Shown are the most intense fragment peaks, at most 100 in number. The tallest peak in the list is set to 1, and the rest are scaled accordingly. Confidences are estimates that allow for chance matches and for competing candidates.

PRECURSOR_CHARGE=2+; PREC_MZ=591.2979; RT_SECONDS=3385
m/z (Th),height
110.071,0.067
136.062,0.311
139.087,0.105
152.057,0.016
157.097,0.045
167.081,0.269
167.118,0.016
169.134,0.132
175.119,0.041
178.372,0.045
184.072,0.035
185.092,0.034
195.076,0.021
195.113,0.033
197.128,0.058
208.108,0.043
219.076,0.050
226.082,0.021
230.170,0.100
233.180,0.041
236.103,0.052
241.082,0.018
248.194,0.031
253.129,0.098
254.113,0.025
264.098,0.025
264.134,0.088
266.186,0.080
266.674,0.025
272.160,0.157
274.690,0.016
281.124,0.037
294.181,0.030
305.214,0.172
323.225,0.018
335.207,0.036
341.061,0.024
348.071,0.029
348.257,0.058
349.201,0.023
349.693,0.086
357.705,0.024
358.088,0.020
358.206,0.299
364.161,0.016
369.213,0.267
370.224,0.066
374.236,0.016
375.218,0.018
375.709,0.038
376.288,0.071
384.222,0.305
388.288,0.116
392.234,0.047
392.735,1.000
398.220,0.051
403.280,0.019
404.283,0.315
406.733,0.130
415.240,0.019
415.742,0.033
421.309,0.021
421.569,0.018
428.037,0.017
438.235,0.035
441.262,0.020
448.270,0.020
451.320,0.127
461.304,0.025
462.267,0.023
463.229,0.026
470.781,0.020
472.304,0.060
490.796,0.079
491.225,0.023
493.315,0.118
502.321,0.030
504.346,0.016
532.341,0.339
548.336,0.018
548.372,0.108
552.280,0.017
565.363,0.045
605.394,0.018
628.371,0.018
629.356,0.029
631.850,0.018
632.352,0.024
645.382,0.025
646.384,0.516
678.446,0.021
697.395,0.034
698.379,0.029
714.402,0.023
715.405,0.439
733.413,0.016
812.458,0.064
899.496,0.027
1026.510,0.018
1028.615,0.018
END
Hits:
1. (tmtpro)-VQNS(ph)PPVG (0.99)
Formula: C42[13C]7H82N11[15N]2O18P | Calculated monoisotopic mass: 1180.5814 Da | Mass error: -0.1 ppm | Matched intensity: 32% | Bonds covered: 5 of 7 | Protein match: Transforming acidic coiled-coil-containing protein 2 (Tacc2, Q9JJG0) | Neutral mass: 1180.581 Da | Residues the ladder does not order: P6-G8
Peak labels:
- y2-18, 157.097
- y3, 272.160
- internal PPV, 294.181
- whole tag, 305.214
- y4, 369.213
- a1, 376.288
- b1, 404.283
- y5-98, 438.235
- a2, 504.346
- b2, 532.341
- y6-98, 552.280
- b3-18, 628.371
- b3-17, 629.356
- b3, 646.384
- b4-98, 715.405
- b5-98, 812.458

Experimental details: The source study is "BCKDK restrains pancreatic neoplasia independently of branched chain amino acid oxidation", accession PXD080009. Species sampled: Mus musculus. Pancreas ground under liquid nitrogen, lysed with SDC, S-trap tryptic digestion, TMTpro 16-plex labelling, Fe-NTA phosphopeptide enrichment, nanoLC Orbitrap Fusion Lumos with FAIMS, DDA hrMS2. Sample details: material: pancreas tissue; extract: phosphopeptide enrichment (Fe-NTA). Digestion: trypsin. Spectra were recorded on Orbitrap Fusion Lumos using HCD fragmentation.